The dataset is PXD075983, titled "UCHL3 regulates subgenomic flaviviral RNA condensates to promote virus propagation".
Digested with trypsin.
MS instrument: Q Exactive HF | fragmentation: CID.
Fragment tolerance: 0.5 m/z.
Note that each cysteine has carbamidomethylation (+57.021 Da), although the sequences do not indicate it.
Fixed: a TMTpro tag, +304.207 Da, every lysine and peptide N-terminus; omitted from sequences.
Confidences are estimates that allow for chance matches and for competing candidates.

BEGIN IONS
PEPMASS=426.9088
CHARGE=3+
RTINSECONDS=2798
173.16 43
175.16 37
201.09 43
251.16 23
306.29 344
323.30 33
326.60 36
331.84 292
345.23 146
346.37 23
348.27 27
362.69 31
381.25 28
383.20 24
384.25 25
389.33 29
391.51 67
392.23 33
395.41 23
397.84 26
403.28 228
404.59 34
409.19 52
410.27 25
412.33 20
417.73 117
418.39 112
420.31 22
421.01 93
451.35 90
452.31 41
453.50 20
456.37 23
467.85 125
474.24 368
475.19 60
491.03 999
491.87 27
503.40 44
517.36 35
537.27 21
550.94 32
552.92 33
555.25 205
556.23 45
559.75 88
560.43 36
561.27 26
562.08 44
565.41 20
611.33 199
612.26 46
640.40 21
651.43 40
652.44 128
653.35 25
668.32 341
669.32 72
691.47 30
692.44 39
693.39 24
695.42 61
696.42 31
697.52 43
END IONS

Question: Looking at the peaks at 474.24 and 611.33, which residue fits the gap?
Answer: A gap of 137.09 fits histidine (H), residue mass 137.06.

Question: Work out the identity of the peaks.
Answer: 175.16: y1 | 345.23: y3 | 474.24: y4 | 611.33: y5 | 306.29: y5 2+ | 362.69: y6 2+ | 392.23: b1 | 555.25: b2 | 668.32: b3 | 403.28: b4 2+ | 467.85: b5 2+ | 537.27: b2-H2O | 640.40: a3 | 421.01: parent-H2O 3+ | 475.19: y4 M+1 | 556.23: b2 M+1 | 612.26: y5 M+1 | 669.32: b3 M+1

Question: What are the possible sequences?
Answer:
- SYIHEVAR (prob. 99%)